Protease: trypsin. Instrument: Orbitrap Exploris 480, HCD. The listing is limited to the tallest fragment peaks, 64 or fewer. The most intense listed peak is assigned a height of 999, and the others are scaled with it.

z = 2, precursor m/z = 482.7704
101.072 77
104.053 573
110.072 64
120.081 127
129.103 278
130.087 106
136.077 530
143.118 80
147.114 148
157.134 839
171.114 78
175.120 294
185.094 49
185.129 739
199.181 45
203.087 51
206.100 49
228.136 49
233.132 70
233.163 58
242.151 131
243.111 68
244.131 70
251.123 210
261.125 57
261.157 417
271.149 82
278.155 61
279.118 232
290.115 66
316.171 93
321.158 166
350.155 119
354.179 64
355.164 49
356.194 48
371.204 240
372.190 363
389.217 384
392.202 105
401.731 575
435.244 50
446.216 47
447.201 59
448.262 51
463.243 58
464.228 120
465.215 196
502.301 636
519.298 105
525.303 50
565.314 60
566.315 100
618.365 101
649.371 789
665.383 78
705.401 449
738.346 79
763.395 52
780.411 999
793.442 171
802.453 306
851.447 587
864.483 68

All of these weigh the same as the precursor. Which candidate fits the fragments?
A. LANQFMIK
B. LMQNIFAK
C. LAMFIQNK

Answer C: LAMFIQNK. Looking at matched b and y ions, we get 4 for A, 2 for B and 10 for C.

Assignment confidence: near certain
Ion assignments: 101.07 immonium Q, 104.05 immonium M, 120.08 immonium F, 129.10 y1-H2O, 130.09 y1-NH3, 147.11 y1, 157.13 a2, 185.13 b2, 203.09 internal AM, 242.15 internal IQ, 243.11 internal QN, 244.13 y2-NH3, 251.12 internal MF-CO, 261.16 y2, 279.12 internal MF, 316.17 b3, 350.16 internal AMF, 356.19 internal IQN, 371.20 y3-H2O, 372.19 y3-NH3, 389.22 y3, 392.20 internal MFI, 435.24 a4, 463.24 b4, 502.30 y4, 649.37 y5, 780.41 y6, 851.45 y7
Probable co-eluting peptide: YPSVAGIMK (2+), giving 261.13 b2, 278.16 y2, 448.26 y4, 519.30 y5, 618.37 y6, 705.40 y7, 802.45 y8